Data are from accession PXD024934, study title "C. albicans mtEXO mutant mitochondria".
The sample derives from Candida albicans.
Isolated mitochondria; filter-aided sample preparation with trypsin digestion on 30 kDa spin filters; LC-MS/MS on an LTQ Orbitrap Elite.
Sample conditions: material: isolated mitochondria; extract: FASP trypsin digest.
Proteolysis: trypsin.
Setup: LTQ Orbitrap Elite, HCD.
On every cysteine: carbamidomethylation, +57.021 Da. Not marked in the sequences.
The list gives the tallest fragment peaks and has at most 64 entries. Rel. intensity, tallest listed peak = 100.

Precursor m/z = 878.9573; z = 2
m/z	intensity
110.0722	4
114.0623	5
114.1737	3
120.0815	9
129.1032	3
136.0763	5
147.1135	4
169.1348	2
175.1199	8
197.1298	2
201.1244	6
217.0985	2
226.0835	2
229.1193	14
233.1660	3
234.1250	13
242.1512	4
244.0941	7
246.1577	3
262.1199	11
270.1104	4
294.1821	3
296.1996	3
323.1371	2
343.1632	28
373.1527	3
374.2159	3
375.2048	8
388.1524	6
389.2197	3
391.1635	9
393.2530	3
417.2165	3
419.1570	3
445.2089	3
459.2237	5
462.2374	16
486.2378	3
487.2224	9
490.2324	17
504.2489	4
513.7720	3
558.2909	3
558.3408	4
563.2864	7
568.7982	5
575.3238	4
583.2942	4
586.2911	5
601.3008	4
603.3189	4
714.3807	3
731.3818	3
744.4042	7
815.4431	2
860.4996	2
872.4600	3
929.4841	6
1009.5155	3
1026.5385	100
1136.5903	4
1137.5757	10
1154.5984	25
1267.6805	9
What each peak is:
ion	m/z
imm(F)	120.0815
y1+	175.1199
a2+	201.1244
internal-EN-H2O	226.0835
b2+	229.1193
internal-NF-CO	234.1250
internal-IQ	242.1512
internal-EN	244.0941
y2+	246.1577
internal-NF	262.1199
b3+	343.1632
internal-ENF-H2O	373.1527
y3+	374.2159
internal-NFI	375.2048
internal-FIQ	389.2197
internal-ENF	391.1635
a4+	462.2374
b4+	490.2324
internal-ENFI	504.2489
y11++	513.7720
y5+	558.3408
y12-H2O++	568.7982
a5+	575.3238
b5-NH3+	586.2911
b5+	603.3189
b6+	731.3818
y7+	744.4042
y8+	815.4431
y9+	872.4600
y10+	929.4841
y11-NH3+	1009.5155
y11+	1026.5385
y12-H2O+	1136.5903
y12-NH3+	1137.5757
y12+	1154.5984
y13+	1267.6805
Best hit: VENFIQPGGAGEALQAR (confident, 99%)
Modified residues: none | Elemental formula: C76H121N23O25 | Theoretical neutral mass: 1755.8904 Da | Bond coverage: 13 of 16 | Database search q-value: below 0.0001 | From protein: Carnitine O-acetyltransferase, mitochondrial (CAT2, Q5AMQ5) | Protein positions: 81-97 | Observed mass: 1755.900 Da | Order not fixed by the main ion series: V1-E2, G11-E12, A13-L14